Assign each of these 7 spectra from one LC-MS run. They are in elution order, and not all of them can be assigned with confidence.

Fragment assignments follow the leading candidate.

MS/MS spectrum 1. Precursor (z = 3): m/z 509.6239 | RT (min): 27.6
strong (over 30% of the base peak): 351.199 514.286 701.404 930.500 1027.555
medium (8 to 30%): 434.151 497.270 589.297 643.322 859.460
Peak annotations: 701.404 [y6]; 351.199 [y6(2+)]; 859.460 [y8 +SA]; 930.500 [y9 +A]; 1027.555 [y10 +P]; 514.286 [y10(2+)]
Hits:
- IATTLPASAPDSVKR, highly likely, 90%

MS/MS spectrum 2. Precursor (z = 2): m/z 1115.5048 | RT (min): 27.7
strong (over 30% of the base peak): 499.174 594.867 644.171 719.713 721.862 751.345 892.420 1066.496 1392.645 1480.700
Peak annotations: 892.420 [y9]; 1066.496 [y11 +SS]; 1392.645 [y15]; 751.345 [b7]
Hits:
- (-17.03)-QSVNPNQSGPTASSSTGTGEGQR, about even, 60%

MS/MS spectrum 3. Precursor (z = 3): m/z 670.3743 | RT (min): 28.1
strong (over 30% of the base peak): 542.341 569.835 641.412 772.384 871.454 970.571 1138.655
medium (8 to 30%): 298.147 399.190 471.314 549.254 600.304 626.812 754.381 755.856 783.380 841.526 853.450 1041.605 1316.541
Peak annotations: 542.341 [y5]; 641.412 [y6 +V]; 841.526 [y8 +TV]; 970.571 [y9 +E]; 1041.605 [y10 +A]; 1138.655 [y11 +P]; 569.835 [y11(2+)]; 600.304 [b6]; 772.384 [b8 +AT]; 871.454 [b9 +V]; 754.381 [b8-H2O]; 853.450 [b9-H2O]; 626.812 [b13-NH3(2+)]; 399.190 [int(PAET)]
Hits:
- KDDVAAATVPAETVVAPAKR, highly likely, 90%

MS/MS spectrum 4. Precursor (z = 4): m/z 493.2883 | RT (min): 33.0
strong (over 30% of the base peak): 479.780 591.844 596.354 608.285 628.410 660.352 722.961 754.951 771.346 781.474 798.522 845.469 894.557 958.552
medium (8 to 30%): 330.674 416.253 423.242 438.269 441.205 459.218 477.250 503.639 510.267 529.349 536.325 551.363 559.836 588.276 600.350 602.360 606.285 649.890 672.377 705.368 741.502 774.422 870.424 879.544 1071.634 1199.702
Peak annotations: 660.352 [y5]; 330.674 [y5(2+)]; 845.469 [y7 +GK]; 423.242 [y7(2+)]; 958.552 [y8 +L]; 479.780 [y8(2+)]; 1071.634 [y9 +I]; 536.325 [y9(2+)]; 1199.702 [y10 +Q]; 600.350 [y10(2+)]; 649.890 [y11(2+) +V]; 754.951 [y13(2+) +PL]; 503.639 [y13(3+)]; 672.377 [b6]; 591.844 [b11(2+)]; 596.354 [y5-CH4SO]; 781.474 [y7-CH4SO]; 894.557 [y8-CH4SO]; 722.961 [y13-CH4SO(2+)]; 438.269 [int(PLVQ)]
Hits:
- FEGKPLVQILGKPM(+15.99)IQR, almost certain, 99%

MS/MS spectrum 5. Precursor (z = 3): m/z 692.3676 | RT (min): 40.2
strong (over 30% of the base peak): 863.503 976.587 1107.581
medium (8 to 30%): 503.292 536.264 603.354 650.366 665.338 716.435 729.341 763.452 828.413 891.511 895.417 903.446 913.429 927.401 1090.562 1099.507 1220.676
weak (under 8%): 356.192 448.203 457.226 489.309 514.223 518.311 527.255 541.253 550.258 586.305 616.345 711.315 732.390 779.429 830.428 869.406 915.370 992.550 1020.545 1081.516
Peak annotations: 489.309 [y4]; 603.354 [y5 +N]; 716.435 [y6 +L]; 863.503 [y7 +F]; 976.587 [y8 +I]; 518.311 [b5]; 665.338 [b6 +M(+15.99)]; 913.429 [b8 +M(+15.99)T]; 457.226 [b8(2+)]; 1099.507 [b9 +W]; 550.258 [b9(2+)]; 895.417 [b8-H2O]; 1081.516 [b9-H2O]; 541.253 [b9-H2O(2+)]; 356.192 [int(LNQ)]
Hits:
- IAPHVM(+15.99)M(+15.99)TWIFLNQITK, almost certain, 99%

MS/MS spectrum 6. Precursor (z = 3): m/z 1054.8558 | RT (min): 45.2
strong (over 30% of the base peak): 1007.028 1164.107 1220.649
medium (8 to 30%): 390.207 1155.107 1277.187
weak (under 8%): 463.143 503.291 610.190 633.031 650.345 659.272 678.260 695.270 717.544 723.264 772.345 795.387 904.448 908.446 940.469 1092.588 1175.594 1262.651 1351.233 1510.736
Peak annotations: 503.291 [y5]; 650.345 [y6 +F]; 390.207 [y7(2+) +E]; 908.446 [y8 +E]; 1007.028 [y17(2+)]; 1164.107 [y21(2+)]; 1220.649 [y22(2+) +I]; 1277.187 [y23(2+) +L]; 463.143 [b4]; 610.190 [b5 +M(+15.99)]; 723.264 [b6 +L]; 1155.107 [y21-H2O(2+)]; 659.272 [b6-CH4SO]; 695.270 [a6]
Hits:
- ADEM(+15.99)M(+15.99)LIGSGIPIRPVIQWDEEFIGEGK, highly likely, 90%

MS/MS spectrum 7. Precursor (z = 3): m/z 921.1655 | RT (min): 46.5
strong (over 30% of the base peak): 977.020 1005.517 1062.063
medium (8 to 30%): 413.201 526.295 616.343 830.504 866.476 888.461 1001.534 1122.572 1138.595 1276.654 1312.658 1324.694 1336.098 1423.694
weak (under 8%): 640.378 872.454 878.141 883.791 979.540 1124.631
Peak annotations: 616.343 [y6]; 888.461 [y9 +GTN]; 1001.534 [y10 +L]; 1138.595 [y11 +H]; 1312.658 [y13 +SS]; 977.020 [y19(2+)]; 1005.517 [y20(2+) +G]; 1062.063 [y21(2+) +L]; 1324.694 [y26(2+)]; 526.295 [b5]; 413.201 [int(PSLD)]
Hits:
- IPSLDILGPITESISSHLGTNPSGLSR, highly likely, 90%

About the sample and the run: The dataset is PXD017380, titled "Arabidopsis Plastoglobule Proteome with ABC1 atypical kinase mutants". The sample originates from Arabidopsis thaliana. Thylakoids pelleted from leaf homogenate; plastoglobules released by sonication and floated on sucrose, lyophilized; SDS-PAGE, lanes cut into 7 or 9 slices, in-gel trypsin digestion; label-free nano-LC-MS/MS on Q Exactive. Conditions of this sample: strain: Col-0; time: 2.5 weeks growth; medium: soil, 16 hour photoperiod. Proteins were subjected to digestion with trypsin. Instrument | Q Exactive.